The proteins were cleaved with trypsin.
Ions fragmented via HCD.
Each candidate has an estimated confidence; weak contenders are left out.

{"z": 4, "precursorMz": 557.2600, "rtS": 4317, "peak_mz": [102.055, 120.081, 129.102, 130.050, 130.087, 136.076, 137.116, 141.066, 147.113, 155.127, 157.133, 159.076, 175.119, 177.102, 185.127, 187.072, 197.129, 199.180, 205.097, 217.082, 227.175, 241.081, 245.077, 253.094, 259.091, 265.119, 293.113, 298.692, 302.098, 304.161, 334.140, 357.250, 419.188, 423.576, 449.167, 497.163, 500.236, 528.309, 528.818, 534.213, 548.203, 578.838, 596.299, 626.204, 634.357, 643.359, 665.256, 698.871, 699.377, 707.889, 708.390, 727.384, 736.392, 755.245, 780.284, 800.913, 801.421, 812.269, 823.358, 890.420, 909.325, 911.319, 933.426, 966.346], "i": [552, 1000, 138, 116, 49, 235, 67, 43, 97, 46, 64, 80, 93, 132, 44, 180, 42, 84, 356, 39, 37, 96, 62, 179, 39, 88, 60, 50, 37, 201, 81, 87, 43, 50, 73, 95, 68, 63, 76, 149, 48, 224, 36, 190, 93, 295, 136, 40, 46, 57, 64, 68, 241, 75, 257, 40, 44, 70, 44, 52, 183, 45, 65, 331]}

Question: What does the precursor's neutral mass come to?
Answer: Taking the proton mass 1.00728 off the m/z and then multiplying by 4 gives 2225.011 Da.

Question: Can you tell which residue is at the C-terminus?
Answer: Residue: lysine (K).

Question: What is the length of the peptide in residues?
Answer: 19 amino acid residues.

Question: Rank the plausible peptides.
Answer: DHN[+0.9840]EEEGEETGLRDEKPIK
Assignment confidence: confident

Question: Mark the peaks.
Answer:
- immonium E, 102.055
- y11++, 643.359
- y13++, 736.392
- y10++, 578.838
- b5+, 626.204
- b2+, 253.094
- y1-H2O+, 129.102
- y1+, 147.113
- b4+, 497.163
- y11-H2O++, 634.357
- y3+, 357.250
- b6+, 755.245
- b7+, 812.269
- y13-H2O++, 727.384
- y9++, 528.309
- y5-H2O++, 298.692
- y1-NH3+, 130.087
- y12-H2O++ M+1, 699.377
- y14++ M+1, 801.421
- y12-H2O++, 698.871
- y14++, 800.913
Probably mixed in: FGEDMDDER (2+, m/z 557.21): y1+ 175.119, b2+ 205.097, y2+ 304.161, b3+ 334.140, y3+ 419.188, b4+ 449.167, y4+ 534.213, y5+ 665.256, y6+ 780.284, y7+ 909.325, y8+ 966.346